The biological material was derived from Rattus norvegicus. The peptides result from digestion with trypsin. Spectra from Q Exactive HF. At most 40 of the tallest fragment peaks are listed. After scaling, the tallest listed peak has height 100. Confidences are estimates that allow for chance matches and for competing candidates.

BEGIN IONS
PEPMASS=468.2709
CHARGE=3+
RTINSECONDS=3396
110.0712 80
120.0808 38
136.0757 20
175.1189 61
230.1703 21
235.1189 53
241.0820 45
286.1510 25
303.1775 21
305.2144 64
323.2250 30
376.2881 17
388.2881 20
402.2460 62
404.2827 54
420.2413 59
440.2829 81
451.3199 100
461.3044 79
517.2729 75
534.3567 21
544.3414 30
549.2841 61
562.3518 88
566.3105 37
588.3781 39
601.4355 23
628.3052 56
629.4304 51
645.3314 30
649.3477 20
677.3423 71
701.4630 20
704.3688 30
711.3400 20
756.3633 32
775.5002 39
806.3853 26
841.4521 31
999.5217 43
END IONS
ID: (tmtpro)-VGTLT(-h2o)QDVQR [90%]
Elemental formula: C54[13C]7H104N16[15N]2O19 | Precursor mass error: +0.6 ppm | Matched intensity: 44% | Backbone bonds with an ion: 8 of 9 | Protein: Gamma-aminobutyric acid type B receptor subunit 2 (Gabbr2, O88871) | Protein positions: 197-206 | Observed mass: 1401.791 Da
Peak labels:
y1 175.1189
y2 303.1775
y3 402.2460
y4 517.2729
y5 645.3314
y7 841.4521
y9 999.5217
b1 404.2827
b2 461.3044
b3 562.3518
y2-NH3 286.1510
y5-NH3 628.3052
y6-NH3 711.3400
b3-H2O 544.3414
a1 376.2881
a3 534.3567
cleaved tag 305.2144